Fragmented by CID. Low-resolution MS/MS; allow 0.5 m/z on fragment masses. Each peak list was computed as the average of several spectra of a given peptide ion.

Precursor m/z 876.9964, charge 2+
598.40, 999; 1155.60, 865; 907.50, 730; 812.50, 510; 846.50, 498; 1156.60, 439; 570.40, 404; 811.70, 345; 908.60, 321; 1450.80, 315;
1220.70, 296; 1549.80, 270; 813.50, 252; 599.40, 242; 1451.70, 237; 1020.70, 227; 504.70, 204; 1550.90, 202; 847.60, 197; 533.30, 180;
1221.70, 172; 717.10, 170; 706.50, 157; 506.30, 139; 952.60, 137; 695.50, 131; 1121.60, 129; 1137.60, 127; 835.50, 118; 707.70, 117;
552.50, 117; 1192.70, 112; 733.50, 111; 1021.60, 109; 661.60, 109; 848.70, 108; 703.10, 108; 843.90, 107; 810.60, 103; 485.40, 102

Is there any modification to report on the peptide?
Modifications to report: none.

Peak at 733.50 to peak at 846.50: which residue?
Difference 113.00, in line with leucine or isoleucine (L/I) (residue mass 113.08).

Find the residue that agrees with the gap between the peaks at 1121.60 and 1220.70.
The gap equals 99.10 and corresponds to valine (V), which has a residue mass of 99.07.

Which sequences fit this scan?
LRQSLPPDLTVTEVGK
Posterior probability: 0.99

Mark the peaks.
598.40: b5+
1155.60: y11+
907.50: b8+
846.50: y8+
1156.60: y11+ 13C
570.40: a5+
811.70: y15-H2O++
908.60: b8+ 13C
1450.80: b13+
1220.70: b11+
1549.80: b14+
599.40: b5+ 13C
1451.70: b13+ 13C
1020.70: b9+
1550.90: b14+ 13C
847.60: y8+ 13C
533.30: y5+
1221.70: b11+ 13C
695.50: b6+
1121.60: b10+
1137.60: y11-H2O+
1192.70: a11+
733.50: y7+
1021.60: b9+ 13C
661.60: b12++
485.40: b4+

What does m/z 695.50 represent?
The identity of the m/z 695.50 peak is b6+: the first 6 residues (LRQSLP), charge 1+.

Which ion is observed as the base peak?
The annotation at m/z 598.40 is b5+, which stands for the first 5 residues (LRQSL), charge 1+.